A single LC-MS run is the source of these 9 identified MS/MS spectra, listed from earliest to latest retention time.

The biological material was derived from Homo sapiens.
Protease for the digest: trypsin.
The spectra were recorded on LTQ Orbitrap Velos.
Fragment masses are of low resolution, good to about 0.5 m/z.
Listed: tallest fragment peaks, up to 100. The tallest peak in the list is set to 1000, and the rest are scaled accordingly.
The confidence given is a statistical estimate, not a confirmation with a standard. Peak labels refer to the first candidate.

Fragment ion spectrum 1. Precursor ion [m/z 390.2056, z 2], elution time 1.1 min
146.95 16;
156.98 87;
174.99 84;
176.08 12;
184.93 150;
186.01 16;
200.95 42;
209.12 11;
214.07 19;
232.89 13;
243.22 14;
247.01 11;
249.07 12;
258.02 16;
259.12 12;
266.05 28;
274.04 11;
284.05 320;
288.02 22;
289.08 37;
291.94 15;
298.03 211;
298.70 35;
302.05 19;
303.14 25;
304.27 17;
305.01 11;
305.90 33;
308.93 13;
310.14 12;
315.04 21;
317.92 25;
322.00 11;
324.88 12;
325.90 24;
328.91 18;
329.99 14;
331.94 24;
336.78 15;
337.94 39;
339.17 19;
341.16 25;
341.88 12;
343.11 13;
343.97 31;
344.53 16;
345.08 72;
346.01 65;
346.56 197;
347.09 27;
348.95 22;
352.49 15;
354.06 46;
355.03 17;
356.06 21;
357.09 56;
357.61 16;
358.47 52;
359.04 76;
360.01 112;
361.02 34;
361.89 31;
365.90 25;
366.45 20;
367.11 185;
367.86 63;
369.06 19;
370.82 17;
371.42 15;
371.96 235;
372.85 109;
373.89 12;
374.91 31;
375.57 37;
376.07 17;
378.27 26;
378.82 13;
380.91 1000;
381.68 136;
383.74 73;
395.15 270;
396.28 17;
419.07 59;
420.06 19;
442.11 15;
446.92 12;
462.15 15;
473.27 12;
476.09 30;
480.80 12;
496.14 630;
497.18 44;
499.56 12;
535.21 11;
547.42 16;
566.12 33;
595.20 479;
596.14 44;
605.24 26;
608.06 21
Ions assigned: {"174.99": "y1 +R", "395.15": "y3 +GY", "496.14": "y4 +T", "595.20": "y5 +V", "298.03": "y5^2", "346.56": "y6^2 +P", "184.93": "b2 +SP", "284.05": "b3 +V", "605.24": "b6 +TGY", "266.05": "b3-18", "367.11": "b4-18", "156.98": "a2 or y1-18", "380.91": "precursor-18^2", "396.28": "y3 isotope", "497.18": "y4 isotope", "596.14": "y5 isotope"}
Sequence: SPVTGYR
Certainty: very strong, 99%
Monoisotopic mass: 778.3974 Da | Bonds covered: 5 of 6 | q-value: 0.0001 | Protein's organism: Homo sapiens | Specificity: one end was not made by the enzyme | Stretches of unproven order: G5-Y6

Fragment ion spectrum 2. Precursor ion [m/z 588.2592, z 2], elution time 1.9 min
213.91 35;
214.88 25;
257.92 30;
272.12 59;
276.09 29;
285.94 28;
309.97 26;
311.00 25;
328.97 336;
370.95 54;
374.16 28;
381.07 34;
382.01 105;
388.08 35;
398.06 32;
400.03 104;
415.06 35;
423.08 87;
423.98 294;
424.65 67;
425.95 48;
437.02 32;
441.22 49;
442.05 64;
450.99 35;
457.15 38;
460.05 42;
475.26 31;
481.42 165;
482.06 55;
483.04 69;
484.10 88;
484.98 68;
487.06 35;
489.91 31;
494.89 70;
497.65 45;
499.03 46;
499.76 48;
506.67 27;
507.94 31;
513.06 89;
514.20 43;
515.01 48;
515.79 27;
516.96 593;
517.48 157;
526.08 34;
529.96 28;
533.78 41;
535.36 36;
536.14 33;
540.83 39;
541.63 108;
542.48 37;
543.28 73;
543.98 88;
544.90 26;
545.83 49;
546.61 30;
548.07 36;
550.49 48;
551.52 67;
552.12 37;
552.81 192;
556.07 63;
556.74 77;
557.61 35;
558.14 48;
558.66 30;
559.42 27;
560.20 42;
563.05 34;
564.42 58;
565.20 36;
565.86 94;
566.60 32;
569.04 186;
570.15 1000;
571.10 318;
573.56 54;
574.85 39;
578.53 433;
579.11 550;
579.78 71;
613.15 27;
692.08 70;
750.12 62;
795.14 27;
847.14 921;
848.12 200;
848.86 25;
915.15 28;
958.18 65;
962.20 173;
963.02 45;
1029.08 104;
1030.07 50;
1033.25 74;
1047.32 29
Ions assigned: {"381.07": "y3 +YAK", "484.10": "y4 +C", "613.15": "y5 +E", "750.12": "y6 +H", "847.14": "y7 +P", "423.98": "y7^2", "962.20": "y8 +D", "481.42": "y8^2", "1033.25": "y9 +A", "516.96": "y9^2", "552.81": "y10^2 +A", "213.91": "b3 +AAA", "328.97": "b4 +D", "425.95": "b5 +P", "563.05": "b6 +H", "692.08": "b7 +E", "795.14": "b8 +C", "958.18": "b9 +Y", "579.11": "precursor-18^2", "848.12": "y7 isotope", "963.02": "y8 isotope"}
Sequence: AAADPHECYAK
Certainty: very strong, 99%
Monoisotopic mass: 1174.5077 Da | Bonds covered: 9 of 10 | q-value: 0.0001 | Protein's organism: Homo sapiens | Specificity: one end was not made by the enzyme | Stretches of unproven order: A10-K11

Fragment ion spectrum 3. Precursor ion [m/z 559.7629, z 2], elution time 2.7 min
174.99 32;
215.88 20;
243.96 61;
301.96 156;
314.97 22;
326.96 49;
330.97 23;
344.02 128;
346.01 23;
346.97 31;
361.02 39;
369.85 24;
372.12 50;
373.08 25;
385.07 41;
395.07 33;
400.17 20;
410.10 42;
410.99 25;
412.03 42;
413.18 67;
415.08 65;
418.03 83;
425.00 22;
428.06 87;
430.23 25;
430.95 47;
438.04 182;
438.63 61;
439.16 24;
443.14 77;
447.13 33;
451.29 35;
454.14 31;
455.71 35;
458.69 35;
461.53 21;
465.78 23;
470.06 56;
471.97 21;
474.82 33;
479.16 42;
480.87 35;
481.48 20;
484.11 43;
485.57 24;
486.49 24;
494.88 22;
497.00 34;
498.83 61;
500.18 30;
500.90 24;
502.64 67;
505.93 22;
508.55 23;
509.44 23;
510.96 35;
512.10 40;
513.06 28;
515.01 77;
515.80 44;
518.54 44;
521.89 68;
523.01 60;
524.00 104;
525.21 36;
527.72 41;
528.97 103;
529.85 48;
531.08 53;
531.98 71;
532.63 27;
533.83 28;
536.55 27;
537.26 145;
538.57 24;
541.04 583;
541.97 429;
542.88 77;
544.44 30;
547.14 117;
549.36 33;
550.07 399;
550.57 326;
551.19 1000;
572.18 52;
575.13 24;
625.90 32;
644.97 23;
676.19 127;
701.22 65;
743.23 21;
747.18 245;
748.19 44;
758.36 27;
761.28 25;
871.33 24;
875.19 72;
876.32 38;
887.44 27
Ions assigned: {"174.99": "y1 +R", "418.03": "y3 +WG", "547.14": "y4 +E", "676.19": "y5 +E", "747.18": "y6 +A", "438.04": "y7^2 +K", "243.96": "b2 +NE", "372.12": "b3 +K", "443.14": "b4 +A", "572.18": "b5 +E", "701.22": "b6 +E", "344.02": "a3", "550.57": "precursor-18^2", "748.19": "y6 isotope"}
Sequence: NEKAEEWGR
Certainty: very strong, 99%
Monoisotopic mass: 1117.5152 Da | Bonds covered: 6 of 8 | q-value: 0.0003 | Protein's organism: Homo sapiens | Specificity: one end was not made by the enzyme | Stretches of unproven order: N1-E2, W7-G8

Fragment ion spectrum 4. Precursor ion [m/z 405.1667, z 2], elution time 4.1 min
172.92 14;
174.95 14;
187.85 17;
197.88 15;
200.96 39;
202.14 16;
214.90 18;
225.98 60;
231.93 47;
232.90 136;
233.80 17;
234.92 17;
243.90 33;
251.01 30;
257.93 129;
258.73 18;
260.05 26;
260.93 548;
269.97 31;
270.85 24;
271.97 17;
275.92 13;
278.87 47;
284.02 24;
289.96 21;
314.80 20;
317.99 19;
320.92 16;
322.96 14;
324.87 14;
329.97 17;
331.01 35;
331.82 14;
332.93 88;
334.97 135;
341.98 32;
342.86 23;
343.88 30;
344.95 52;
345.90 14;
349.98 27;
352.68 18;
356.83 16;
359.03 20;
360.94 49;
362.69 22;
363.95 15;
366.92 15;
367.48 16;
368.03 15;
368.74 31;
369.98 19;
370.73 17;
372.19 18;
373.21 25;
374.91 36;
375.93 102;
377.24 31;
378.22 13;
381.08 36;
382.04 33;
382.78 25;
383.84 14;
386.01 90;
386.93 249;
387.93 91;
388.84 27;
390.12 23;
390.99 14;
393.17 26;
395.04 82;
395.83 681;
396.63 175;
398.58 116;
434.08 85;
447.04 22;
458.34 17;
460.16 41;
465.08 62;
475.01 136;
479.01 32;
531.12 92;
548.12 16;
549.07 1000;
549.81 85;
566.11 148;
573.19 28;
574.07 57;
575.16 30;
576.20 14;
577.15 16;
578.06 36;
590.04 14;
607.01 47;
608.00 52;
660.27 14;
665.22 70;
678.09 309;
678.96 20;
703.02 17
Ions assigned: {"231.93": "y2 +GR", "334.97": "y3 +C", "434.08": "y4 +V", "549.07": "y5 +D", "678.09": "y6 +E", "260.93": "b2 +ME", "375.93": "b3 +D", "475.01": "b4 +V", "578.06": "b5 +C", "531.12": "y5-18", "232.90": "a2", "395.83": "precursor-18^2", "678.96": "y6 isotope"}
Sequence: MEDVCGR
Certainty: very strong, 99%
Monoisotopic mass: 808.3208 Da | Bonds covered: 5 of 6 | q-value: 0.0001 | Protein's organism: Homo sapiens | Specificity: one end was not made by the enzyme | Stretches of unproven order: G6-R7

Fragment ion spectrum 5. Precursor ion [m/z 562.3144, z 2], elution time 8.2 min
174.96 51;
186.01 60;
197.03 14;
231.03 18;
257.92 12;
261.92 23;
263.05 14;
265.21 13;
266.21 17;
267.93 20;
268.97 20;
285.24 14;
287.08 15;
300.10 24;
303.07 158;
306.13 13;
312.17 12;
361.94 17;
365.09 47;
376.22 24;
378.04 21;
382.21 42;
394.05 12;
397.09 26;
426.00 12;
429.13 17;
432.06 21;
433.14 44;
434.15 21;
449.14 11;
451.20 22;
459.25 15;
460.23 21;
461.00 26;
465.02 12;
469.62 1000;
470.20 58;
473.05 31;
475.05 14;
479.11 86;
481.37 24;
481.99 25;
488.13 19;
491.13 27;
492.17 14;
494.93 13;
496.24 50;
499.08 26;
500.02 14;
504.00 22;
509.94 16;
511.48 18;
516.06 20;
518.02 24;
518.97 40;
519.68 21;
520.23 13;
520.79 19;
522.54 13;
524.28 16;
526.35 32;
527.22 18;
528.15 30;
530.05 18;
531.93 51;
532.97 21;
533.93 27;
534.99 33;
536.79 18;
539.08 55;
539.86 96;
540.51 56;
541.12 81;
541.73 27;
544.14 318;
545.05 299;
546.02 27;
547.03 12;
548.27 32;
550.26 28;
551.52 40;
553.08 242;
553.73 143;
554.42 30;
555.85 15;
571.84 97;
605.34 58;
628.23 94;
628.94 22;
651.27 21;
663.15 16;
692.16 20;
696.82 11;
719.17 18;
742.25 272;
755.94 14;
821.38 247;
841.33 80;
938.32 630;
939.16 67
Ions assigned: {"174.96": "y1 +R", "303.07": "y2 +Q", "432.06": "y3 +E", "628.23": "y5 +PV", "742.25": "y6 +N", "841.33": "y7 +V", "938.32": "y8 +P", "469.62": "y8^2", "186.01": "b2 +GK", "382.21": "b4 +PV", "496.24": "b5 +N", "821.38": "b8 +PVE", "365.09": "b4-17", "479.11": "b5-17", "553.08": "precursor-18^2", "939.16": "y8 isotope"}
Sequence: GKPVNPVEQR
Certainty: very strong, 99%
Monoisotopic mass: 1122.6146 Da | Bonds covered: 7 of 9 | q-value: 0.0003 | Protein's organism: Homo sapiens | Specificity: one end was not made by the enzyme | Stretches of unproven order: G1-K2, P6-V7

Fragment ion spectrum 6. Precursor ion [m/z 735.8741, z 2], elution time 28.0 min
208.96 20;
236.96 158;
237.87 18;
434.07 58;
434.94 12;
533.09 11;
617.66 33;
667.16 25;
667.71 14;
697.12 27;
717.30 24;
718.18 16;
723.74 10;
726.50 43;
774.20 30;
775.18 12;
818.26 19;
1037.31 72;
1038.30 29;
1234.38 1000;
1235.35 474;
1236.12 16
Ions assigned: {"434.07": "y4", "533.09": "y5 +V", "774.20": "y7 +LQ", "1234.38": "y11", "617.66": "y11^2", "667.16": "y12^2 +V", "236.96": "b2 +HV", "697.12": "b6", "1037.31": "b9 +LQV", "208.96": "a2", "726.50": "precursor-18^2", "434.94": "y4 isotope", "775.18": "y7 isotope", "1038.30": "b9 isotope", "1235.35": "y11 isotope"}
Sequence: HVPFTDLQVPSCK
Certainty: strong, 85%
Monoisotopic mass: 1469.7337 Da | Bonds covered: 5 of 12 | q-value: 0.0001 | Protein's organism: Homo sapiens | Specificity: one end was not made by the enzyme | Stretches of unproven order: P3-D6, L7-Q8, P10-K13

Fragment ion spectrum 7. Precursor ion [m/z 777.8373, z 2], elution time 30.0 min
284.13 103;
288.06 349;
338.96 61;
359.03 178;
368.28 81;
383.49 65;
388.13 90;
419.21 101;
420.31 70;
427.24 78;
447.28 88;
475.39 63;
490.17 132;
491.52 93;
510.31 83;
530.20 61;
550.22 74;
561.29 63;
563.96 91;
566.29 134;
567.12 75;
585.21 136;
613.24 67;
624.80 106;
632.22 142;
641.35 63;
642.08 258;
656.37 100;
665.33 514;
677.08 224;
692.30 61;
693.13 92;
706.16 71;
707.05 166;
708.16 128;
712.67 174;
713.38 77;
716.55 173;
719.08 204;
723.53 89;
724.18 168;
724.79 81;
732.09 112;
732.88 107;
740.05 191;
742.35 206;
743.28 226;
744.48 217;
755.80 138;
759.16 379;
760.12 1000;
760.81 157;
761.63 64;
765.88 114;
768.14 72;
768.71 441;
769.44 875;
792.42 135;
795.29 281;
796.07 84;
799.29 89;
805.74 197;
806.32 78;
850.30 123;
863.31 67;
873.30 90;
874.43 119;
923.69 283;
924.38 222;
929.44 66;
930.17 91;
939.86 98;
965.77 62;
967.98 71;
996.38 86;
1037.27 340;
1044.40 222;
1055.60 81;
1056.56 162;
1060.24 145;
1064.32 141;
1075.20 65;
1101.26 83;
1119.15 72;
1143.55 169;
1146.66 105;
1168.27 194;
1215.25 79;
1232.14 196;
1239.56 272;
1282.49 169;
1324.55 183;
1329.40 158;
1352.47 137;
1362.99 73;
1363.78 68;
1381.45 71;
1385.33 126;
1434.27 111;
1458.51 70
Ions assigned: {"288.06": "y2 +LR", "419.21": "y3 +M", "566.29": "y4 +F", "795.29": "y6 +ND", "1037.27": "y9 +NGA", "641.35": "y11^2 +DE", "632.22": "b6", "760.12": "b8 +GA", "1119.15": "b11-17", "490.17": "a5", "768.71": "precursor-18^2"}
Sequence: GICDENGANDFMLR
Certainty: very strong, 99%
Monoisotopic mass: 1553.6603 Da | Bonds covered: 7 of 13 | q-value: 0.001 | Protein's organism: Homo sapiens | Specificity: one end was not made by the enzyme | Stretches of unproven order: G1-C3, D4-E5, G7-A8, N9-D10, L13-R14

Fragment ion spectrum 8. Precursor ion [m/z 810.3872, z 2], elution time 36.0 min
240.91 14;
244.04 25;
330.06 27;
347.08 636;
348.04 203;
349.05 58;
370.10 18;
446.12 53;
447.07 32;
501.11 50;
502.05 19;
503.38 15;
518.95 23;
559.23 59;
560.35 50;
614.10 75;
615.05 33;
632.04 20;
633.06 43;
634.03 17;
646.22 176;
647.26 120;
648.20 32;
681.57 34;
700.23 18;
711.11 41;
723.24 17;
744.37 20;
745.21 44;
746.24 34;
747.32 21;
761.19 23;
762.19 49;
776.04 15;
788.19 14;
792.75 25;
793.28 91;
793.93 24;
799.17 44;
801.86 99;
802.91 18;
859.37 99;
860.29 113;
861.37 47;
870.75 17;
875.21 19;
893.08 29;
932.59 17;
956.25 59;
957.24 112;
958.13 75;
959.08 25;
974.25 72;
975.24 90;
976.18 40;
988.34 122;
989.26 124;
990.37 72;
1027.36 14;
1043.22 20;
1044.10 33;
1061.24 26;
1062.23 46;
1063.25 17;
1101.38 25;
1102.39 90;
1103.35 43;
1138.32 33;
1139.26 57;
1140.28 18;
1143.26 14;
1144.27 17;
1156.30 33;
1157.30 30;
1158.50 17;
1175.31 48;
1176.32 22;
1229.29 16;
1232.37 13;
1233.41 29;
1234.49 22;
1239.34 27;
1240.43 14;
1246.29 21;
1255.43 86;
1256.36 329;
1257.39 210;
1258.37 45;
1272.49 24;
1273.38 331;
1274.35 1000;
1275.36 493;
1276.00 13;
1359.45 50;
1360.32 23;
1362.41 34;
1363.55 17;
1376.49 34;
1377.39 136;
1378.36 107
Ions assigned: {"244.04": "y2 +PK", "347.08": "y3 +C", "446.12": "y4 +V", "559.23": "y5 +L", "646.22": "y6 +S", "745.21": "y7 +V", "859.37": "y8 +N", "988.34": "y9 +E", "1101.38": "y10 +L", "518.95": "b4", "632.04": "b5 +L", "761.19": "b6 +E", "875.21": "b7 +N", "974.25": "b8 +V", "1061.24": "b9 +S", "1273.38": "b11 +LV", "1376.49": "b12 +C", "330.06": "y3-17", "501.11": "b4-18", "614.10": "b5-18", "956.25": "b8-18", "957.24": "b8-17", "1043.22": "b9-18", "1156.30": "b10-18", "1255.43": "b11-18", "1256.36": "b11-17", "1359.45": "b12-17", "502.05": "b4-18 isotope", "615.05": "b5-18 isotope", "958.13": "b8-17 isotope", "1257.39": "b11-17 isotope", "1360.32": "b12-17 isotope"}
Sequence: EEEMLENVSLVCPK
Certainty: very strong, 99%
Monoisotopic mass: 1618.7582 Da | Bonds covered: 9 of 13 | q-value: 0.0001 | Protein's organism: Homo sapiens | Specificity: one end was not made by the enzyme | Stretches of unproven order: E1-M4, P13-K14

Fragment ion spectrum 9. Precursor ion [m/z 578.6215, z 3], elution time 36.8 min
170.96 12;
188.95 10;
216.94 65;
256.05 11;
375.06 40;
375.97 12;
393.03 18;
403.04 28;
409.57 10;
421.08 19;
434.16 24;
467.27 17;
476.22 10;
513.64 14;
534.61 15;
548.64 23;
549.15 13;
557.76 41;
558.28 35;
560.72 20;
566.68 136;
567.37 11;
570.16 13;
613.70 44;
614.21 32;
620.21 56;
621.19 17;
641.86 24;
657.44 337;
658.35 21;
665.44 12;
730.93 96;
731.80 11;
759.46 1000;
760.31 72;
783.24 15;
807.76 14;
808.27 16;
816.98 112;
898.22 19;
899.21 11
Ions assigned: {"434.16": "y4", "620.21": "y5 +W", "613.70": "y10^2", "657.44": "y11^2 +S", "730.93": "y12^2 +F", "759.46": "y13^2 +G", "816.98": "y14^2 +D", "216.94": "b2 +TD", "557.76": "b10^2", "403.04": "b4-18", "548.64": "b10-18^2", "641.86": "b11-18^2", "621.19": "y5 isotope"}
Sequence: TDGFSSLKDYWSTVK
Certainty: very strong, 99%
Monoisotopic mass: 1732.8308 Da | Bonds covered: 7 of 14 | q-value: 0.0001 | Protein's organism: Homo sapiens | Specificity: one end was not made by the enzyme | Stretches of unproven order: S6-Y10, S12-K15